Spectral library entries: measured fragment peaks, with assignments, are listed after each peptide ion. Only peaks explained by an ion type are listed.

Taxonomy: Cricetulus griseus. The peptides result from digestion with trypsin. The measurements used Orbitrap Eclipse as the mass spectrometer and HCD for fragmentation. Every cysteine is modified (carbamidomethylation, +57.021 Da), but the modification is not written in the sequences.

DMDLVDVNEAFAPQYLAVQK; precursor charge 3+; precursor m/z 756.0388
198.123 5 int. PQ-CO
201.123 16 int. DL-CO
215.101 7 int. VD
219.079 49 a2
226.118 15 int. PQ
229.118 10 int. DL
244.092 9 int. NE
247.075 20 b2
275.170 6 y2
315.129 11 int. NEA
328.187 6 int. DLV
361.220 6 y6++
362.101 55 b3
374.239 8 y3
389.183 7 int. PQY
443.213 6 int. DLVD
445.277 16 y4
447.192 6 a4
458.191 8 int. DVNE
473.771 60 y8++
475.183 26 b4
509.291 7 y9++
558.363 8 y5
573.300 16 int. PQYLA
574.258 8 b5
672.367 13 int. PQYLAV
689.277 8 b6
721.428 21 y6
739.877 11 y13++
740.383 19 y13++ isotope
849.476 8 y7
946.532 100 y8
1017.572 24 y9
1031.428 9 b9
1102.483 13 b10
1164.651 27 y10
1235.677 9 y11
1460.742 5 y13-H2O
1478.745 20 y13
P(correct): 0.99

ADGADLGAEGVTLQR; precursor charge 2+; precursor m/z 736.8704
159.075 4 a2
175.118 9 y1
187.071 7 b2
201.122 3 int. VT
215.137 4 int. TL
226.080 2 b3-H2O
244.092 30 b3
287.132 6 a4
297.118 3 b4-H2O
300.152 2 int. ADL
303.174 4 y2
315.127 5 b4
357.177 6 int. GADL
359.119 8 int. DGAD
412.146 11 b5-H2O
416.256 5 y3
430.155 16 b5
515.243 7 a6
517.308 18 y4
525.223 4 b6-H2O
543.238 6 b6
582.244 5 b7-H2O
600.259 4 b7
616.371 4 y5
671.291 4 b8
673.398 30 y6
701.356 2 y14++
727.864 9 precursor-H2O++
728.351 5 precursor-NH3++
800.346 2 b9
802.438 32 y7
873.476 26 y8
913.468 3 y9-NH3
930.497 100 y9
1043.582 24 y10
1158.607 25 y11
1229.636 3 y12
1286.656 4 y13
P(correct): 0.99

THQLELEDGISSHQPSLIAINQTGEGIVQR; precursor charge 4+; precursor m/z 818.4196
239.113 30 b2
244.092 27 int. GEG
258.143 12 int. GIS
286.140 58 int. DGI
303.174 15 y2
367.171 17 b3
402.243 26 y3
572.349 36 y5
701.390 19 y6
722.372 10 b6
758.412 91 y7
788.381 33 b14++
859.464 87 y8
871.406 25 b16-H2O++
880.415 40 b16++
927.945 28 b17-H2O++
928.443 41 b17-NH3++
936.956 60 b17++
987.518 28 y9
993.497 49 b18++
1029.017 100 b19++
1085.558 18 b20++
1101.560 49 y10
1136.564 12 b10
1197.613 10 y11-NH3
1575.754 13 b14
P(correct): 0.99